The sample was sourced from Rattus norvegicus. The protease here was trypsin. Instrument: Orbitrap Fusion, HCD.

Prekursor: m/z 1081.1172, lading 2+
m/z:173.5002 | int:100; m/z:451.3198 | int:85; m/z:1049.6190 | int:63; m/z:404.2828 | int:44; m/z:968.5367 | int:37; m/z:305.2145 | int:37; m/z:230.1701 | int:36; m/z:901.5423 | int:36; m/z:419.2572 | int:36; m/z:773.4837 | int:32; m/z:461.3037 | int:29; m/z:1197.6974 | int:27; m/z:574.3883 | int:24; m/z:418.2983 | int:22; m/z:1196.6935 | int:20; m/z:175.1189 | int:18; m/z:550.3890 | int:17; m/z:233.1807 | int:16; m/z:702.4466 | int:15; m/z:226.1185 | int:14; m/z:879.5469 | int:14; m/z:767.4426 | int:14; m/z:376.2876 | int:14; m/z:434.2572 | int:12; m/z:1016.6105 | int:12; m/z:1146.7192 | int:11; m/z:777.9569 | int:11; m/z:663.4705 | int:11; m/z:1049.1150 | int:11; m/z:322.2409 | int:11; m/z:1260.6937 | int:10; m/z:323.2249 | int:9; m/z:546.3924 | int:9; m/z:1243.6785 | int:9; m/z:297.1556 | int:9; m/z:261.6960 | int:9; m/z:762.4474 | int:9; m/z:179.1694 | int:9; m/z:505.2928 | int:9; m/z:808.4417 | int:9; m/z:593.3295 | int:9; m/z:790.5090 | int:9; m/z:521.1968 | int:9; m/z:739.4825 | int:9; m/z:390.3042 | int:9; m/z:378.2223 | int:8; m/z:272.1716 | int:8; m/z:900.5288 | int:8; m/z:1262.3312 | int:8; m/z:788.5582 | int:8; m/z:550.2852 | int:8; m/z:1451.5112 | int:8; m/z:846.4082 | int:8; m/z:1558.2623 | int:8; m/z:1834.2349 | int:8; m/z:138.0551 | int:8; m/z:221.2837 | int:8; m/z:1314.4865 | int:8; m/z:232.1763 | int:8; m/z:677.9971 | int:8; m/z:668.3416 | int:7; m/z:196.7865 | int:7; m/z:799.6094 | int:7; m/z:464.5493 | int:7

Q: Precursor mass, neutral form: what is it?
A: Applying (m/z − 1.00728) × 2 yields 2160.220 Da.

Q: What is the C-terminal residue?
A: It is lysine (K).

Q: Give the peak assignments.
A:
m/z 451.3198: y1
m/z 550.3890: y2
m/z 663.4705: y3
m/z 879.5469: y5
m/z 1016.6105: y6
m/z 1260.6937: y8
m/z 404.2828: b1
m/z 461.3037: b2
m/z 574.3883: b3
m/z 702.4466: b4
m/z 773.4837: b5
m/z 901.5423: b6
m/z 1196.6935: y8-CH4SO
m/z 1243.6785: y8-NH3
m/z 376.2876: a1
m/z 546.3924: a3
m/z 1049.1150: precursor-CH4SO++
m/z 297.1556: int(AQP)
m/z 305.2145: tag ion
m/z 1197.6974: y8-CH4SO isotope

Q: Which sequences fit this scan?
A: [TMTpro]-VGLQAQPM[Oxidation]HSELVK[TMTpro] (confidence 99%)

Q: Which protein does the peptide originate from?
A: Ankyrin 2 (Ank2, F1M5N3), residues 1157 to 1170; it is shared, with other genes numbering 1.

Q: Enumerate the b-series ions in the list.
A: b1, b2, b3, b4, b5 and b6.